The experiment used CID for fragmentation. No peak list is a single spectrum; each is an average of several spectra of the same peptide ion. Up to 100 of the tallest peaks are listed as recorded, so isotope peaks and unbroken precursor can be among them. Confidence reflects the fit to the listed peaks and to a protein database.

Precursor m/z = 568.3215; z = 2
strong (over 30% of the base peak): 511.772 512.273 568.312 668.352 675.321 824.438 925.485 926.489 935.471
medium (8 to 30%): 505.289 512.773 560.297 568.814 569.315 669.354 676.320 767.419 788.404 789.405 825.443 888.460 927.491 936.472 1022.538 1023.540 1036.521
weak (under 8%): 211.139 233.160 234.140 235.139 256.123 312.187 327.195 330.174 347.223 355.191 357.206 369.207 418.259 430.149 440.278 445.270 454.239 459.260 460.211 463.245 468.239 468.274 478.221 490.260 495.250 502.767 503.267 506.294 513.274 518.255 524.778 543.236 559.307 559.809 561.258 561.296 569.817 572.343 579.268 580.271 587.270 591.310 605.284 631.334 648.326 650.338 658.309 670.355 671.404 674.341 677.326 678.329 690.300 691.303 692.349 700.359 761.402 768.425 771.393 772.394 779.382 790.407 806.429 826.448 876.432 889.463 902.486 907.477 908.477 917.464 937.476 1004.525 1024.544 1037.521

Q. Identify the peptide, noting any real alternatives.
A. LPTGVYSALSK - firm, 99%

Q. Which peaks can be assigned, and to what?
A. y(10)(2+) (511.772), y(9) (925.485), y(8) (824.438), y(10)(2+) iso1 (512.273), precursor(2+) (568.312), y(6) (668.352), y(9) iso1 (926.489), y(8) iso1 (825.443), y(10) (1022.538), precursor(2+) iso1 (568.814), y(10)(2+) iso2 (512.773), y(6) iso1 (669.354), y(5) (505.289), y(7) (767.419), y(10) iso1 (1023.540), y(9) iso2 (927.491), precursor(2+) iso2 (569.315), precursor-18(2+) (559.307), y(8) iso2 (826.448), int PTGV (355.191), y(10)-18(2+) (502.767), y(9)-18 (907.477), y(4) (418.259), b(8)-18 (771.393), a(5) (440.278), int PTGVY (518.255), y(7) iso1 (768.425), y(3) (347.223), b(5) (468.274), y(5) iso1 (506.294), y(6) iso2 (670.355), y(10) iso2 (1024.544), b(3) (312.187), precursor-18(2+) iso1 (559.809), b(9) (902.486), precursor(2+) iso3 (569.817), y(10)(2+) iso3 (513.274), int PTGVYS (605.284), b(8)-18 iso1 (772.394), y(2) (234.140), y(10)-18 (1004.525), y(9)(2+) (463.245), b(4) (369.207), y(10)-18(2+) iso1 (503.267), y(9)-18(2+) (454.239), b(6) (631.334), int PTG (256.123), y(9)-18 iso1 (908.477), y(6)-18 (650.338), y(8)-18 (806.429), b(2) (211.139), b(7)-18 (700.359)

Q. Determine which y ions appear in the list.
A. y2, y3, y4, y5, y6, y7, y8, y9 and y10.